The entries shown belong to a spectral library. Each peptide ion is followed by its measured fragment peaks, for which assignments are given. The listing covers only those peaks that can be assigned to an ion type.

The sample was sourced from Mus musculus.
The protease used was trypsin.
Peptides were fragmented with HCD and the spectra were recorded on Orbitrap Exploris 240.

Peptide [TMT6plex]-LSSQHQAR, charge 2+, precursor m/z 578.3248
110.071|54 "immonium H"
112.087|8 "immonium R-17"
158.092|25 "y1-17"
175.119|70 "y1"
230.170|100 "intact tag"
246.156|9 "y2"
315.259|17 "a1"
343.254|22 "b1"
391.721|29 "b5^2"
430.285|9 "b2"
455.750|48 "b6^2"
491.268|7 "b7^2"
494.247|9 "y4-17"
517.319|16 "b3"
569.318|14 "prec-18^2"
569.811|17 "prec-17^2"
570.313|17 "prec-17^2+i"
617.382|8 "a4"
639.330|9 "y5"
645.378|53 "b4"
726.365|9 "y6"
754.441|13 "a5"
782.434|29 "b5"
796.374|9 "y7-17"
813.394|41 "y7"
910.495|14 "b6"
Confidence in the match: 99%

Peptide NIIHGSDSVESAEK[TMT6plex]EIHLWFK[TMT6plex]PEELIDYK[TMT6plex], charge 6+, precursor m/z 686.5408
110.071|100 "immonium H"
136.076|34 "immonium Y"
195.087|8 "HG internal"
200.139|61 "a2"
223.155|12 "IH-28 internal"
227.102|6 "PE internal"
228.134|25 "b2"
230.170|36 "intact tag"
251.150|27 "IH internal"
356.145|10 "PEE internal"
376.275|64 "y1"
397.146|6 "HGSD internal"
478.277|8 "b4"
487.307|7 "EK[TMT6plex] internal"
505.334|8 "FK[TMT6plex] internal"
539.339|76 "y2"
636.356|7 "y3-18"
654.366|88 "y3"
691.413|14 "WFK[TMT6plex] internal"
737.357|8 "b7"
767.449|15 "y4"
796.968|9 "y9^2"
804.496|9 "LWFK[TMT6plex] internal"
806.378|13 "b8-18"
824.389|18 "b8"
870.502|16 "y10^2"
905.447|6 "b9-18"
913.460|7 "b15^2"
963.542|34 "y11^2"
1020.084|17 "y12^2"
1020.585|24 "y12^2+i"
1088.614|8 "y13^2"
1235.672|20 "y8"
Confidence in the match: 99%